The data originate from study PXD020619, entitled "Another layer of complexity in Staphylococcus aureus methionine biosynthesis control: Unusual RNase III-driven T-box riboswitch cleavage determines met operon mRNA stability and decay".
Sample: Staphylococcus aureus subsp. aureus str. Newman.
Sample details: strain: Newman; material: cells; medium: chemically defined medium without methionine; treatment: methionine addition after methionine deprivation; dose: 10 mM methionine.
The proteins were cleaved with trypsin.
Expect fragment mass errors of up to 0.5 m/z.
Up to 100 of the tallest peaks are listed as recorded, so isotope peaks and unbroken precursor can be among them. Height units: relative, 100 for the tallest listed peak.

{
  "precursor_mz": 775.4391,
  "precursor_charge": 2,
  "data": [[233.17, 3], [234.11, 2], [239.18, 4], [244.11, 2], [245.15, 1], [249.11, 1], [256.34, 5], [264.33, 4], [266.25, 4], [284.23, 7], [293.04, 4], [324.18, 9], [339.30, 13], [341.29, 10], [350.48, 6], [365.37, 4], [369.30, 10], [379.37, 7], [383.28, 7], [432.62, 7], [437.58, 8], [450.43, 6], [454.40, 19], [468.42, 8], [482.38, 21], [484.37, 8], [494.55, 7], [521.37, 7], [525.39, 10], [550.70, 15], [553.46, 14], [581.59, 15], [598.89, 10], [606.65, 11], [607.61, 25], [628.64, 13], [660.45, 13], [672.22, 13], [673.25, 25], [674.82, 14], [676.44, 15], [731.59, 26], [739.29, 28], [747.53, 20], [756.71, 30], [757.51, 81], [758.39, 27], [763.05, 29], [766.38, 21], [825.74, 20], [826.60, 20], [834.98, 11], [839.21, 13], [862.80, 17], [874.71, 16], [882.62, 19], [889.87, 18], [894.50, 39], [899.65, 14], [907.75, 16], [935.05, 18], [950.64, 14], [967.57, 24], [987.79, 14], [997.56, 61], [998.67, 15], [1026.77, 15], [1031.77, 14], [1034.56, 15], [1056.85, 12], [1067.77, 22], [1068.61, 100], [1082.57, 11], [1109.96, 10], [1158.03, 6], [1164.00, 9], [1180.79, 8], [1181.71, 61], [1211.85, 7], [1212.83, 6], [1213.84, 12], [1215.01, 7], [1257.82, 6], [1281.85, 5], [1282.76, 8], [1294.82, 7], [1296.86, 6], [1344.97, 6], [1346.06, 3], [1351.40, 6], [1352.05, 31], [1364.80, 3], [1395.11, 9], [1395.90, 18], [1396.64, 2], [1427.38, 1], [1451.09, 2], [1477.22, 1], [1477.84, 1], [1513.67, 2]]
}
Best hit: VVGLLADDWIEAIK[Label:13C(6)15N(2)] (near certain, 99%)
Modifications: a heavy SILAC label on K14
Backbone bonds with an ion: 11 of 13
From protein: Uncharacterized protein (NWMN_0039, A0A0H3K673)
Measured neutral mass: 1548.864 Da
Residues the ladder does not order: D8-W9
Ions assigned: 239.18 is b(3)-NH3+ | 256.34 is b(3)+ | 339.30 is y(3)+ | 341.29 is a(4)+ | 369.30 is b(4)+ | 450.43 is y(4)-H2O+ | 454.40 is a(5)+ | 468.42 is y(4)+ | 482.38 is b(5)+ | 525.39 is a(6)+ | 553.46 is b(6)+ | 581.59 is y(5)+ | 676.44 is y(12)++ | 766.38 is p-H2O++ | 882.62 is y(7)+ | 997.56 is y(8)+ | 998.67 is y(8)+ M+1 | 1068.61 is y(9)+ | 1082.57 is b(10)+ | 1181.71 is y(10)+ | 1211.85 is b(11)+ | 1212.83 is b(11)+ M+1 | 1282.76 is b(12)+ | 1294.82 is y(11)+ | 1395.90 is b(13)+